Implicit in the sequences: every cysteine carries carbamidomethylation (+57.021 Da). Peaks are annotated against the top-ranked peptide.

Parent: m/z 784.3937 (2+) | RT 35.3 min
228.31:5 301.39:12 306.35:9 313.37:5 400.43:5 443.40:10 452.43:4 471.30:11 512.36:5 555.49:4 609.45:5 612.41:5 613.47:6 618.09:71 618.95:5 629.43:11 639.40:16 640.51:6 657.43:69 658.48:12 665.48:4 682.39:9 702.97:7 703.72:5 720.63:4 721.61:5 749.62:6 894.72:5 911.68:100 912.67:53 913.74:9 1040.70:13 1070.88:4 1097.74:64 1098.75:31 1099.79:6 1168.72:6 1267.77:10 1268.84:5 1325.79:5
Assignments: y9 (911.68) | y12^2+ (618.09) | b6 (657.43) | y11 (1097.74) | y9 isotope (912.67) | y11 isotope (1098.75) | b6-18 (639.40) | y10 (1040.70) | b6 isotope (658.48) | y3 (301.39) | a6 (629.43) | b4 (471.30) | b12 (1267.77) | a4 (443.40) | a3 (306.35) | b11 (1168.72) | b6-18 isotope (640.51) | y6 (613.47) | b12 isotope (1268.84) | y4 (400.43) | y9-17 (894.72) | y13-18^2+ (665.48)
Candidate peptides: {"YGLHGEP[Oxidation]GQNVVGPK": "favoured, 65%", "something else": "outside chance, 35%"}

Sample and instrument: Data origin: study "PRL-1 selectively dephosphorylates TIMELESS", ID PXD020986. The analysed material came from Drosophila melanogaster. Sample details: strain: S2; material: cells, immunoprecipitated gel band. The protease here was trypsin. Spectra were acquired by CID fragmentation; the instrument was LTQ Orbitrap Elite. Fragment tolerance: 0.5 m/z.